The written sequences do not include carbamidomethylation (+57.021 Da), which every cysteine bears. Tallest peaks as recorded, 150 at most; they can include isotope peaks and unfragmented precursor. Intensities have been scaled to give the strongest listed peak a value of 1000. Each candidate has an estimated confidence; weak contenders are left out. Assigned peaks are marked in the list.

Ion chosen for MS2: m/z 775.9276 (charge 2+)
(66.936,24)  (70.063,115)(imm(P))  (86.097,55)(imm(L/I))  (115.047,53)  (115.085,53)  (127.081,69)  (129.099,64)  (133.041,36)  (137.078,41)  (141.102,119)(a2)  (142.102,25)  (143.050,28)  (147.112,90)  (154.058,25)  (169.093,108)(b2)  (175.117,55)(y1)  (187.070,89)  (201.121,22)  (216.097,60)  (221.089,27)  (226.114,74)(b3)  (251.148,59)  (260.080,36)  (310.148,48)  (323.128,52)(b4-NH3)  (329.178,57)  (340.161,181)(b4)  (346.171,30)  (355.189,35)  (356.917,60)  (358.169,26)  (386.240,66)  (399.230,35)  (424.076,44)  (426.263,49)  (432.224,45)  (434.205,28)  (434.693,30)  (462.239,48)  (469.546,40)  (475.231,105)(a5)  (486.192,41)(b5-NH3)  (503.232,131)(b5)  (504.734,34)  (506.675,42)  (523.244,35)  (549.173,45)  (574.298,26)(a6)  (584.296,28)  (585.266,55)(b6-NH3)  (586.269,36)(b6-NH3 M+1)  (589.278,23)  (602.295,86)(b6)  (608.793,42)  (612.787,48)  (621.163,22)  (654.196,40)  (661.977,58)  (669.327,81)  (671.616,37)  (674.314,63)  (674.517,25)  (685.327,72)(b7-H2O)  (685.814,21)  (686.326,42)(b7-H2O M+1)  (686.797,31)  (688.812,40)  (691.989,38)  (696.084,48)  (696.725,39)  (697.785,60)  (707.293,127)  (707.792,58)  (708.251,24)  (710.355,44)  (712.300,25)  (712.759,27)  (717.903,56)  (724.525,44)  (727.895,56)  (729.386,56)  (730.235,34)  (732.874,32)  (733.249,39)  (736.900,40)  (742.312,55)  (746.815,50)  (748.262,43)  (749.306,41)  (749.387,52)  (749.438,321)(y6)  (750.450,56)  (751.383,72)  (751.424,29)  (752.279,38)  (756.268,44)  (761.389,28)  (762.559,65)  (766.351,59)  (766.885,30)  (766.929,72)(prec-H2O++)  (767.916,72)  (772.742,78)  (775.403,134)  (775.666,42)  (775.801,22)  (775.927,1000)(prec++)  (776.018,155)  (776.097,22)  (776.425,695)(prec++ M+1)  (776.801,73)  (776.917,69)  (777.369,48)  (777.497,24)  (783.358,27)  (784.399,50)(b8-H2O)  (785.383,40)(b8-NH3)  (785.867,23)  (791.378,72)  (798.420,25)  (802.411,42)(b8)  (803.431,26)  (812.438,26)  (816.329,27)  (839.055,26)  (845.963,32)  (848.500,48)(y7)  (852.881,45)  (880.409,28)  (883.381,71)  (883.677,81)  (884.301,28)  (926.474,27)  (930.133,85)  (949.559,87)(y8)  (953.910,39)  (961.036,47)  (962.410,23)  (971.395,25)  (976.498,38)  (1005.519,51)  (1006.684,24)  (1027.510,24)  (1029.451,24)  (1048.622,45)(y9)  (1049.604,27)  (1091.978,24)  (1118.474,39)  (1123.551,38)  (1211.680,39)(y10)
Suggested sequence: PAGNYVTVPLNIHR
Est. probability: 99%
Alternatives: -
Modifications: none; Calculated monoisotopic mass: 1549.8365 Da; Mass error: +2.7 ppm; From protein: Carbohydrate ABC transporter substrate-binding protein (HFX_2896, I3R8K6); Species: Haloferax mediterranei; Neutral mass: 1549.841 Da

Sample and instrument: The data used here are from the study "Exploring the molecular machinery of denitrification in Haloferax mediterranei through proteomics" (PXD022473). Source organism: Haloferax mediterranei ATCC 33500. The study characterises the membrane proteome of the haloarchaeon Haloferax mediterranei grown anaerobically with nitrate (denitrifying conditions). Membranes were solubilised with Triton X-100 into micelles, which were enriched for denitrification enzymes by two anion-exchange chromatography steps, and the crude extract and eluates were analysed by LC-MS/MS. Sample conditions: strain: R-4 (ATCC 33500); material: membrane fraction (detergent micelles); genotype: wild type; treatment: anaerobic with 50 mM nitrate (denitrifying); time: 6 days anaerobic incubation; medium: 20% salt water with 0.5% yeast extract; extract: Triton X-100 solubilised membrane proteins; method: reversed-phase peptide LC, positive ESI QTOF, Auto MS/MS. Protein digestion was performed with trypsin. Acquired with CID fragmentation.